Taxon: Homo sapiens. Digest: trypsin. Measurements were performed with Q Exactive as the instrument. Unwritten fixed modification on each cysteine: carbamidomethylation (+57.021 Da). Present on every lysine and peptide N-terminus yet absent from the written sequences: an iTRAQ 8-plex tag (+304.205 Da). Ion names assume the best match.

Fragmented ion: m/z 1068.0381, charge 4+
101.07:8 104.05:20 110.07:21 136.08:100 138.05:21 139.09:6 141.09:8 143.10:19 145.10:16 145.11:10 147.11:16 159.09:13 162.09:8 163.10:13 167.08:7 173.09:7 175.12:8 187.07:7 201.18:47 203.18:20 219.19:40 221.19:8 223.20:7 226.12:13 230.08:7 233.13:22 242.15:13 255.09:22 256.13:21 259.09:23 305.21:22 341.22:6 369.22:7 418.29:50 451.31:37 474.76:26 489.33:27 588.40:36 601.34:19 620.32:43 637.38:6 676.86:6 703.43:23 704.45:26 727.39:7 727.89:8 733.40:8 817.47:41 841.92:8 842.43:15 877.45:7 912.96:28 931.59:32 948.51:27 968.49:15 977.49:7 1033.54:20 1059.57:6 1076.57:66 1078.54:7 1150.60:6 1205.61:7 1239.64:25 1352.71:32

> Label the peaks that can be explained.
y1+ +K = 451.31; y4+ +PGV = 704.45; y6+ +AR = 931.59; y10++ = 727.39; y12++ +ND = 841.92; y13++ +A = 877.45; y14++ +A = 912.96; y16++ +LQ = 1033.54; y20++ = 1205.61; b1+ +L = 418.29; b2+ +A = 489.33; b3+ +V = 588.40; b4+ +D = 703.43; b5+ +N = 817.47; b6+ +M = 948.51; b7+ +Q = 1076.57; b8+ +Y = 1239.64; b9+ +L = 1352.71; y15-NH3++ = 968.49; TA internal = 173.09; GE internal = 187.07; DN internal = 230.08; LQ internal = 242.15; imm(Q) = 101.07; imm(M) = 104.05; imm(Y) = 136.08; tag ion = 305.21; y10++ isotope = 727.89; y12++ isotope = 842.43

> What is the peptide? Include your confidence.
LAVDNMQYLGEGTYTATALQAANDMFEDARPGVK [very strong]